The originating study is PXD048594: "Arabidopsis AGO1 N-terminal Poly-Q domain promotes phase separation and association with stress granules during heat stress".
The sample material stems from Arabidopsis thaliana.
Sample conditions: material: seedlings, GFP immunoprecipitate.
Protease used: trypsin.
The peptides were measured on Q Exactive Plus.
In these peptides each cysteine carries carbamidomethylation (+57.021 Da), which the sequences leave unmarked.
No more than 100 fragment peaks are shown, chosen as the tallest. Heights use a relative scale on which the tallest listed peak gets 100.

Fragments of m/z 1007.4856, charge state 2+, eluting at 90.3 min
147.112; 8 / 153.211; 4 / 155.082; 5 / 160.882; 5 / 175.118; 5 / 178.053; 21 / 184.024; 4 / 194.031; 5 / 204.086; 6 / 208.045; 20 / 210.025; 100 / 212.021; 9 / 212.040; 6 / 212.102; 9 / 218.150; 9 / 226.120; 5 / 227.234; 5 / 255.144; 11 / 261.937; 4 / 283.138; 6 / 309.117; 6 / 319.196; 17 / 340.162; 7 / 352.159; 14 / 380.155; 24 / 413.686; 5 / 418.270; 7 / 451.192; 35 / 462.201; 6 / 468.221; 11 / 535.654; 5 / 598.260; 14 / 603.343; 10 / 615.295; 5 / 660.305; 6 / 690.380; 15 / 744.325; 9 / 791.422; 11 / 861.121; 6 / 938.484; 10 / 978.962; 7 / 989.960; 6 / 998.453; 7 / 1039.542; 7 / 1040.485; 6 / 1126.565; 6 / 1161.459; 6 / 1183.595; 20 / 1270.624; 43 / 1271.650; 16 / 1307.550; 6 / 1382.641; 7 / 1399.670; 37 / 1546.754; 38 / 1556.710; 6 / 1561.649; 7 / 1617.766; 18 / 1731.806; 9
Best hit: GPGANAFESGSTFTSGQVTAK
Probability: 90%
Theoretical neutral mass: 2012.9439 Da; Bond coverage: 19 of 20; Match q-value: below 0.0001; Measured neutral mass: 2012.957 Da
Peak labels:
m/z 147.112: y_1
m/z 155.082: b_2
m/z 212.102: b_3
m/z 218.150: y_2
m/z 226.120: int(PGA)
m/z 255.144: a_4
m/z 283.138: b_4
m/z 319.196: y_3
m/z 340.162: int(PGAN)
m/z 380.155: b_5-NH3
m/z 418.270: y_4
m/z 451.192: b_6-NH3
m/z 468.221: b_6
m/z 598.260: b_7-NH3
m/z 603.343: y_6
m/z 615.295: b_7
m/z 690.380: y_7
m/z 744.325: b_8
m/z 791.422: y_8
m/z 938.484: y_9
m/z 978.962: y_20++
m/z 1039.542: y_10
m/z 1126.565: y_11
m/z 1183.595: y_12
m/z 1270.624: y_13
m/z 1307.550: b_14-NH3
m/z 1382.641: y_14-NH3
m/z 1399.670: y_14
m/z 1546.754: y_15
m/z 1617.766: y_16
m/z 1731.806: y_17